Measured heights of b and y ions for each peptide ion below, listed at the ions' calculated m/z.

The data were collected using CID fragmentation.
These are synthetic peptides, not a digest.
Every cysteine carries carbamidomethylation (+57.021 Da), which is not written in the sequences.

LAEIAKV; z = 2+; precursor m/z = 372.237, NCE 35
118.0863, 5 [y1]
185.1284, 44 [b2]
246.1812, 5 [y2]
280.1761, 2 [y5^2]
313.6972, 1 [b6^2]
314.1711, 24 [b3]
315.6947, 2 [y6^2]
317.2183, 13 [y3]
427.2551, 7 [b4]
430.3024, 21 [y4]
498.2922, 11 [b5]
559.3450, 100 [y5]
626.3872, 16 [b6]
630.3821, 15 [y6]

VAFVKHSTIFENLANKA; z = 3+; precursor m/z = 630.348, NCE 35
218.1499, 5 [y2]
273.1759, 5 [b5^2]
315.6821, 5 [y6^2]
318.1812, 9 [b3]
332.1928, 11 [y3]
341.7054, 4 [b6^2]
380.2034, 1 [y7^2]
385.2214, 4 [b7^2]
403.2299, 25 [y4]
417.2496, 5 [b4]
435.7452, 6 [b8^2]
453.7376, 9 [y8^2]
492.2873, 31 [b9^2]
510.2797, 5 [y9^2]
516.3140, 19 [y5]
545.3446, 11 [b5]
560.8035, 9 [y10^2]
565.8215, 41 [b10^2]
604.3195, 39 [y11^2]
672.8489, 10 [y12^2]
682.4035, 6 [b6]
687.3643, 19 [b12^2]
736.8964, 14 [y13^2]
743.9062, 33 [b13^2]
759.3995, 39 [y7]
769.4355, 10 [b7]
779.4248, 70 [b14^2]
786.4307, 30 [y14^2]
836.4463, 79 [b15^2]
859.9648, 100 [y15^2]
870.4832, 9 [b8]
895.4834, 21 [y16^2]
900.4938, 29 [b16^2]
906.4680, 50 [y8]
983.5673, 15 [b9]
1019.5520, 11 [y9]
1120.5997, 3 [y10]
1130.6357, 4 [b10]
1344.6907, 1 [y12]

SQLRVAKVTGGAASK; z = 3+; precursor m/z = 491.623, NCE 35
147.1128, 2 [y1]
216.0979, 12 [b2]
217.1239, 2 [y5^2]
234.1448, 7 [y2]
296.1585, 2 [y7^2]
305.1819, 3 [y3]
328.1979, 1 [b6^2]
329.1819, 3 [b3]
345.6927, 5 [y8^2]
376.2191, 2 [y4]
392.2454, 11 [b7^2]
409.7402, 6 [y9^2]
433.2405, 74 [y5]
441.7796, 100 [b8^2]
445.2587, 2 [y10^2]
520.8142, 2 [b10^2]
549.3250, 1 [b11^2]
572.8435, 12 [y12^2]
584.3515, 9 [b5]
591.3097, 97 [y7]
620.3621, 5 [b13^2]
629.3855, 18 [y13^2]
655.3886, 51 [b6]
663.8781, 12 [b14^2]
690.3781, 33 [y8]
783.4835, 34 [b7]
818.4730, 2 [y9]
882.5519, 3 [b8]

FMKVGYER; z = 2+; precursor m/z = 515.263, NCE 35
175.1190, 7 [y1]
279.1162, 8 [b2]
304.1616, 2 [y2]
363.6858, 1 [b6^2]
376.2085, 89 [y6^2]
407.2112, 13 [b3]
441.7287, 25 [y7^2]
467.2249, 69 [y3]
506.2795, 69 [b4]
524.2463, 92 [y4]
563.3010, 3 [b5]
623.3148, 100 [y5]
726.3643, 2 [b6]
751.4097, 67 [y6]
855.4069, 7 [b7]
882.4502, 3 [y7]

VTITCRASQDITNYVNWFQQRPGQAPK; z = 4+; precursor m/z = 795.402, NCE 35
244.1656, 2 [y2]
294.5032, 1 [y8^3]
377.2219, 3 [y7^2]
401.7156, 2 [b7^2]
415.2551, 2 [b4]
441.2512, 2 [y8^2]
443.2613, 2 [y4]
445.2317, 2 [b8^2]
448.2387, 1 [y11^3]
486.2530, 2 [y12^3]
500.2827, 4 [y5]
505.2805, 4 [y9^2]
509.2609, 5 [b9^2]
519.2758, 2 [y13^3]
566.7744, 14 [b10^2]
573.6302, 8 [y14^3]
575.2858, 2 [b5]
578.8147, 5 [y10^2]
597.3355, 3 [y6]
611.6445, 3 [y15^3]
623.3165, 12 [b11^2]
645.3271, 14 [y16^3]
671.8544, 14 [y11^2]
673.8403, 12 [b12^2]
683.0218, 4 [y17^3]
721.3641, 7 [y18^3]
728.8759, 20 [y12^2]
730.8618, 15 [b13^2]
731.3868, 11 [b6]
753.4366, 7 [y7]
764.0503, 15 [y19^3]
778.4100, 80 [y13^2]
802.4240, 2 [b7]
812.3934, 21 [b14^2]
816.7400, 2 [y21^3]
859.9417, 13 [y14^2]
861.9276, 7 [b15^2]
868.7737, 4 [y22^3]
881.4952, 4 [y8]
889.4560, 7 [b8]
893.7747, 5 [b22^3]
912.7819, 11 [b23^3]
916.9632, 59 [y15^2]
918.9491, 9 [b16^2]
922.1172, 23 [y23^3]
955.4681, 3 [b24^3]
955.7998, 62 [y24^3]
967.4870, 100 [y16^2]
979.1471, 8 [b25^3]
993.4945, 80 [y25^3]
1009.5538, 4 [y9]
1011.9887, 5 [b17^2]
1017.5146, 7 [b9]
1024.0291, 8 [y17^2]
1027.1771, 14 [y26^3]
1081.5425, 18 [y18^2]
1085.5229, 5 [b18^2]
1132.5415, 8 [b10]
1145.5718, 5 [y19^2]
1213.5815, 2 [b20^2]
1245.6256, 6 [b11]
1291.6321, 1 [b21^2]